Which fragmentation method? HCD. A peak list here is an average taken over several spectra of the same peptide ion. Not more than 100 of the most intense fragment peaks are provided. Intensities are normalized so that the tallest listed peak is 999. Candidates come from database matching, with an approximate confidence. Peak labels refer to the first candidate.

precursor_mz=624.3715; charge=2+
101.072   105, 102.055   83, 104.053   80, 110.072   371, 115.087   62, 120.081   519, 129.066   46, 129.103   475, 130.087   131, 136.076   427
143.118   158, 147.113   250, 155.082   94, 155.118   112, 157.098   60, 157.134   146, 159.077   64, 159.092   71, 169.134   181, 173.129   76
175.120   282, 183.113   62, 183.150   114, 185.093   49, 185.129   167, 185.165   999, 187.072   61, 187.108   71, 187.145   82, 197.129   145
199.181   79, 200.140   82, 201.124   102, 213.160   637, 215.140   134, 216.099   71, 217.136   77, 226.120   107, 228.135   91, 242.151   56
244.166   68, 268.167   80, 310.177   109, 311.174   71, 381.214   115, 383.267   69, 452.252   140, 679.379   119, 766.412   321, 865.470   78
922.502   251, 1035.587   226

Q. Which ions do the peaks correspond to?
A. 147.113 = y_1, 310.177 = y_2, 381.214 = y_3, 452.252 = y_4, 679.379 = y_7, 766.412 = y_8, 922.502 = y_10, 1035.587 = y_11, 213.160 = b_2, 383.267 = b_4, 129.103 = y_1-H2O, 130.087 = y_1-NH3, 185.165 = a_2, 157.098 = int. GV, 157.134 = int. IA-CO, 185.129 = int. IA, 187.108 = int. VS, 228.135 = int. GGI, 242.151 = int. GIA, 136.076 = imm Y

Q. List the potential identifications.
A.
- IVLGVSGGIAAYK, 0.99

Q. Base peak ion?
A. The peak at m/z 185.165 belongs to a_2, i.e. the first 2 residues (IV), charge 1+, minus CO.

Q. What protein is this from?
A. Coenzyme A biosynthesis bifunctional protein CoaBC (coaBC, P0ABQ0), residues 8 to 20.

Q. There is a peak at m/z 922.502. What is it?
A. Peak at m/z 922.502, assigned y_10: the last 10 residues (GVSGGIAAYK), charge 1+.

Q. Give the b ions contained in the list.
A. b2 and b4.